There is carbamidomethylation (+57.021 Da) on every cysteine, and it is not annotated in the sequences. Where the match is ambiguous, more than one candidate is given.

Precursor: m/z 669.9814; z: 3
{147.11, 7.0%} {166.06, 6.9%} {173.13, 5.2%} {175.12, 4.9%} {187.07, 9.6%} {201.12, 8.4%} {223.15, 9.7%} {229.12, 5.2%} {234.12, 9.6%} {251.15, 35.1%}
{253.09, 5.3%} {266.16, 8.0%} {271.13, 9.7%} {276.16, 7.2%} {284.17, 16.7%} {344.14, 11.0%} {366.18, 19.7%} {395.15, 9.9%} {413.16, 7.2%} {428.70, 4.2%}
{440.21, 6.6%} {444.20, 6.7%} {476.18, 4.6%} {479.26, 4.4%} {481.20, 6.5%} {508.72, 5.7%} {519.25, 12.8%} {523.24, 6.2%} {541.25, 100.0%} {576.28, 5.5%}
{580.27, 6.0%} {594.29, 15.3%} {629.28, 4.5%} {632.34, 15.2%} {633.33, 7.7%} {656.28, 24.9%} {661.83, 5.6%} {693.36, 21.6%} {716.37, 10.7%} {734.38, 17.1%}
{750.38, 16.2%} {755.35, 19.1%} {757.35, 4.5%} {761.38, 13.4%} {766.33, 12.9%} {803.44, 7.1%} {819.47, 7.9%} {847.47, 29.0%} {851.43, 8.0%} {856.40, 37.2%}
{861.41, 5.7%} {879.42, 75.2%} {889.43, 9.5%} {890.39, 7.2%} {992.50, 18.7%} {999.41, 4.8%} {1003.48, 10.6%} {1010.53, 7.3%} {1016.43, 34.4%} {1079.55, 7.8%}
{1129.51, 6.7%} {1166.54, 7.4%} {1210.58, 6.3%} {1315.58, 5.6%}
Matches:
1) LHDLDVGEICTVDPCHK (very strong, 99%)
PTMs: only the fixed ones; Molecular formula: C84H134N24O29S2; Monoisotopic mass: 2006.9190 Da; Precursor mass error: +1.7 ppm; Bond coverage: 15 of 16; Observed mass: 2006.922 Da
Explained peaks:
147.11: y1
173.13: int. TV-CO
187.07: int. GE
201.12: int. TV
223.15: a2
229.12: int. DL
251.15: b2
253.09: int. HD
266.16: y2-H2O
271.13: y4++
284.17: y2
344.14: int. DLD
366.18: b3
395.15: int. PCH
428.70: y7++
440.21: b8++
444.20: y3
476.18: int. CTVD
479.26: b4
481.20: int. HDLD
508.72: y8++
523.24: y4-H2O
541.25: y4
576.28: b5-H2O
594.29: b5
656.28: y5
693.36: b6
750.38: b7
755.35: y6
851.43: a8
856.40: y7
861.41: b8-H2O
879.42: b8
992.50: b9
999.41: y8-NH3
1016.43: y8
1129.51: y9
1315.58: y11

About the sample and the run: The sample analysed here came from Homo sapiens. Sample details: strain: K562; treatment: none (nuclear proteome); extract: nuclear extract, FASP digest; method: label-free, SAX fractionation; fraction: SAX pH 6. Acquired with HCD fragmentation.